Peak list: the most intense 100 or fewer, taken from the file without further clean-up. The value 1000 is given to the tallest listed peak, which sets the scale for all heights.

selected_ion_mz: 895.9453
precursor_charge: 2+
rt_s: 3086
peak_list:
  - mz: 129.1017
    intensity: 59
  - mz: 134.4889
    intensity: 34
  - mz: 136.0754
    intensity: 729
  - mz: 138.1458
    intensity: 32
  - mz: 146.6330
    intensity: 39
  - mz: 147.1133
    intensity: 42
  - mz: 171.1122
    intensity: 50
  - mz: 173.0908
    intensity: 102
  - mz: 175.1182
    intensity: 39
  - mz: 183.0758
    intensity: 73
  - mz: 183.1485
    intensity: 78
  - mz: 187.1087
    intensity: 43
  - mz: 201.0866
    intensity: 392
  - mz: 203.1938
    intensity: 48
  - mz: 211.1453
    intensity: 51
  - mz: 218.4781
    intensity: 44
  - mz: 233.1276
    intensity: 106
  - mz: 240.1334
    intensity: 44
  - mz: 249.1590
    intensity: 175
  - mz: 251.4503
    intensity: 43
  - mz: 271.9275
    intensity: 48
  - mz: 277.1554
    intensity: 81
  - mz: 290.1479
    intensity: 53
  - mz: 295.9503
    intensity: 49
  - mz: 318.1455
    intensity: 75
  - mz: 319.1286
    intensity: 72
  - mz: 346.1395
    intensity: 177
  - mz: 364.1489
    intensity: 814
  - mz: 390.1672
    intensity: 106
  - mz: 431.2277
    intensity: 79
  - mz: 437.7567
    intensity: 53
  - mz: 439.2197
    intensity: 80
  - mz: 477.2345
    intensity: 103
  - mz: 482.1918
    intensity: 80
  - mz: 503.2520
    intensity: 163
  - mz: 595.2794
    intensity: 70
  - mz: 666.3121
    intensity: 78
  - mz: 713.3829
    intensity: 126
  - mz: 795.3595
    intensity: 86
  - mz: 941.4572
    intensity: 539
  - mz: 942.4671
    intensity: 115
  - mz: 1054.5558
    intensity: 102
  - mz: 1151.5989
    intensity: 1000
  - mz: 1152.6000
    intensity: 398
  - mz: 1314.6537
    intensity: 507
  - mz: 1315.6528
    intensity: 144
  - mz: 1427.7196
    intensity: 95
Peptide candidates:
  EAYIYPLPYELYEK (very strong)
Calculated monoisotopic mass: 1789.8815 Da | Precursor error: -3.0 ppm | Matched intensity: 85% | Backbone bonds with an ion: 8 of 13 | Protein: Acetate kinase (ackA, E6MEM9) | Position in protein: 158-171 | Protein's organism: Pseudoramibacter alactolyticus | Precursor neutral mass: 1789.876 Da | Order not shown by the fragments: E1-A2, P8-L11, Y12-E13
Fragment matches: [(1151.5989, "y9"), (364.1489, "b3"), (136.0754, "imm(Y)"), (941.4572, "y7"), (1314.6537, "y10"), (1152.6000, "y9 iso1"), (201.0866, "b2"), (346.1395, "b3-H2O"), (249.1590, "int(YI-CO)"), (503.2520, "int(LPYE)"), (1315.6528, "y10 iso1"), (713.3829, "int(PLPYEL)"), (942.4671, "y7 iso1"), (390.1672, "int(PYE)"), (477.2345, "b4"), (1054.5558, "y8"), (173.0908, "a2"), (1427.7196, "y11"), (795.3595, "int(PYELYE)"), (277.1554, "int(YI)"), (439.2197, "y3"), (183.1485, "int(PL-CO)"), (666.3121, "int(PYELY)"), (183.0758, "b2-H2O"), (129.1017, "y1-H2O"), (211.1453, "int(PL)"), (147.1133, "y1")]

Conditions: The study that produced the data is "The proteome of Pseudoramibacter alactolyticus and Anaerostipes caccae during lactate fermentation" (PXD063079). The study covers Anaerostipes caccae and Pseudoramibacter alactolyticus. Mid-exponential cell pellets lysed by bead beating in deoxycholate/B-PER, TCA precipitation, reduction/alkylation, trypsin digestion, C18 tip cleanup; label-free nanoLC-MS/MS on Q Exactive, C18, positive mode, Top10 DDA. The sample: material: cells; time: mid-exponential phase. Proteolysis: trypsin. MS instrument: Q Exactive | fragmentation: HCD.